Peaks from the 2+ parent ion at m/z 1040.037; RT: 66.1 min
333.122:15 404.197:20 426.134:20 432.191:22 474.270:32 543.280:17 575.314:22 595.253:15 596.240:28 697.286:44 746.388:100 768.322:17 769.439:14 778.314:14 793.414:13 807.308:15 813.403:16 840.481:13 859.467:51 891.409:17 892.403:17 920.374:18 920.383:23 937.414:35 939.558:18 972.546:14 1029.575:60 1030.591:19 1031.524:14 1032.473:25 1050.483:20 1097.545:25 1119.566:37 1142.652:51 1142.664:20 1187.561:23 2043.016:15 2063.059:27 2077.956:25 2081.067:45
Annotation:
  474.27 y4
  575.31 y5
  746.39 y7
  859.47 y8
  972.55 y9
  1029.58 y10
  1142.66 y11
  333.12 b3
  432.19 b4
  595.25 b5
  937.41 b8
  1050.48 b9
  807.31 b7-17
  920.38 b8-17
  1032.47 b9-18
  404.20 a4
  1031.52 p-17^2
Best hit: MSNVYDNILGLIGNTPMVK
ID confidence: 99%
Also possible: none close
Mods: none
Cleavages seen: 10 of 18
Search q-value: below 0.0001
Order taken from the database: M1-N3, D6-I8, G13-N14, P16-K19

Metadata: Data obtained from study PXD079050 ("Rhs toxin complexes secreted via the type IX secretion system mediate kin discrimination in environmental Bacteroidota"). Sample organism: Chryseobacterium nematophagum. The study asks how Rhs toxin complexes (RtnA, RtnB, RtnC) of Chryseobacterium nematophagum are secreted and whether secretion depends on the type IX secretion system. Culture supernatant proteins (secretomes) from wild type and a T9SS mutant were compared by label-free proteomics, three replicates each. Conditions of this sample: material: culture supernatant (secreted proteins); time: overnight culture; extract: TCA precipitation. Proteins were cut into peptides with trypsin. Spectrometer: timsTOF HT.